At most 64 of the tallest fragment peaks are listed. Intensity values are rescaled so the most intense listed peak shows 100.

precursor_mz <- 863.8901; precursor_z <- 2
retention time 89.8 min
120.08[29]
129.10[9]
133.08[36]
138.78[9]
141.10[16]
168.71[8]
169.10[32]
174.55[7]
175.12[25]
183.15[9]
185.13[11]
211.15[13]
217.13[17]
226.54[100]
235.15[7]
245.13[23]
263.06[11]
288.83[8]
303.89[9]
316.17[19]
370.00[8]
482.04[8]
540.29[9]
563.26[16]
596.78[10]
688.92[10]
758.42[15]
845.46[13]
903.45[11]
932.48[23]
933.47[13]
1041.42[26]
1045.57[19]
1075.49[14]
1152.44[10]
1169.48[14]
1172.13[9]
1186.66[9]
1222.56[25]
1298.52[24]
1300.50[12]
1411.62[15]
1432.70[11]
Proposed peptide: APFLEQFTDDWSDR (very strong)
Modified residues: none
Precursor mass error: +1.3 ppm
Share of listed intensity explained: 31%
Bonds covered: 7 of 13
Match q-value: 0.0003
Measured neutral mass: 1725.766 Da
Interpreted peaks:
- b2, 169.10
- immonium F, 120.08
- y8, 1041.42
- y1, 175.12
- y10, 1298.52
- b3, 316.17
- y4, 563.26
- a2, 141.10
- y11, 1411.62
- y9, 1169.48
- b5-H2O, 540.29

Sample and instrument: The origin of the sample is Fomitopsis pinicola. Proteins were subjected to digestion with trypsin. Acquisition instrument: Orbitrap Exploris 480.